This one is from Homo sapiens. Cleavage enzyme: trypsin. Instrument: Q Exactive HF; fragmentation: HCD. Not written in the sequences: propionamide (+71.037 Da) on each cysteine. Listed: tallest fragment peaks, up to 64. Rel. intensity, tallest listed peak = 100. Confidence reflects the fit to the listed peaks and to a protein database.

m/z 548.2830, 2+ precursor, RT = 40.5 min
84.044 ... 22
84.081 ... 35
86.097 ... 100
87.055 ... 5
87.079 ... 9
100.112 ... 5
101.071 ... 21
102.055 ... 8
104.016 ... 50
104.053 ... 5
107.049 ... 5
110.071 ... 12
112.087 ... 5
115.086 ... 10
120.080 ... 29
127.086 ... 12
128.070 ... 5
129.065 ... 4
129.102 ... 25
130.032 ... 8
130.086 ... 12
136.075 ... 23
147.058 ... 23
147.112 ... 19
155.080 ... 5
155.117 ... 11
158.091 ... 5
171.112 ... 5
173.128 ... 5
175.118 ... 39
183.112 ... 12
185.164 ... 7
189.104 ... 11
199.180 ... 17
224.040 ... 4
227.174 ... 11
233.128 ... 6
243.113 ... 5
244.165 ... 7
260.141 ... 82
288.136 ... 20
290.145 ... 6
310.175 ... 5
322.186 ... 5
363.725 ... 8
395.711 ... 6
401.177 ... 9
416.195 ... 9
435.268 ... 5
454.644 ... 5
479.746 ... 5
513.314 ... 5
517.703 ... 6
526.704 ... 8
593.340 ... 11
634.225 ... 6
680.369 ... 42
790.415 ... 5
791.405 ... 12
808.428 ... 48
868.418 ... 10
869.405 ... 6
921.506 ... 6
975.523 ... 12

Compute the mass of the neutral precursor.
The calculation (m/z − 1.00728) × 2 returns 1094.551 Da.

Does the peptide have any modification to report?
Nope.

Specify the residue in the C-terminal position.
Arginine, i.e. R.

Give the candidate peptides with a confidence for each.
CLQSGTLFR
Assignment confidence: high

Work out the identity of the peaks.
84.044 imm Q-NH3; 86.097 imm L/I; 101.071 imm Q; 112.087 imm R-NH3; 120.080 imm F; 147.058 a1; 158.091 y1-NH3; 175.118 y1; 260.141 a2; 288.136 b2; 322.186 y2; 395.711 y7-H2O(2+); 416.195 b3; 435.268 y3; 593.340 y5; 680.369 y6; 790.415 y7-H2O; 791.405 y7-NH3; 808.428 y7; 921.506 y8

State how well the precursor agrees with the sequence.
Error -2.6 ppm vs. calculated m/z 548.2844.

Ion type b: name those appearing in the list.
b2 and b3.